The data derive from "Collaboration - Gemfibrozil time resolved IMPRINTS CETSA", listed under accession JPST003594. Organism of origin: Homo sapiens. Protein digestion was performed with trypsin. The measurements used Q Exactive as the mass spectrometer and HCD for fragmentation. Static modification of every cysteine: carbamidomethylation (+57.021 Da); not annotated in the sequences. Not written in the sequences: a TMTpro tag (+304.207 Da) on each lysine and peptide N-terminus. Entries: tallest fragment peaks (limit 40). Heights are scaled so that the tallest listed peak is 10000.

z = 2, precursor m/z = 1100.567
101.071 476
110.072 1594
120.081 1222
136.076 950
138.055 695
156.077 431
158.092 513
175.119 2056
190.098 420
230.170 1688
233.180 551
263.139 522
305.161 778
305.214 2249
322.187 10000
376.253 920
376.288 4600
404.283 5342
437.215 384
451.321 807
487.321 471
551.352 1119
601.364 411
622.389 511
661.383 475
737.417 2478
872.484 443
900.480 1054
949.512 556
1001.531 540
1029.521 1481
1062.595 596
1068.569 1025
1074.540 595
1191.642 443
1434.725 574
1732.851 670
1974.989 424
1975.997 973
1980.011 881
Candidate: VM[Oxidation]NTNEEISQAILDFR
Posterior probability: 0.99
Modifications: oxidation on M2; Elemental formula: C88[13C]7H155N23[15N]2O32S; Calculated monoisotopic mass: 2199.1166 Da; Bonds covered: 8 of 15; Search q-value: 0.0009; Protein: Pirin (PIR, O00625); Organism: Homo sapiens; Precursor neutral mass: 2199.119 Da; Order not shown by the fragments: M2-T4, N5-E6, S9-L13
Interpreted peaks:
ion	m/z
Q immonium	101.071
F immonium	120.081
y(1)-NH3	158.092
y(1)	175.119
y(2)-NH3	305.161
intact tag	305.214
y(2)	322.187
a(1)	376.288
b(1)	404.283
y(3)	437.215
b(2)-CH4SO	487.321
b(3)-CH4SO	601.364
y(8)	949.512
y(9)	1062.595
precursor-CH4SO++	1068.569
b(7)-CH4SO	1074.540
y(10)	1191.642
y(12)	1434.725
y(15)-CH4SO	1732.851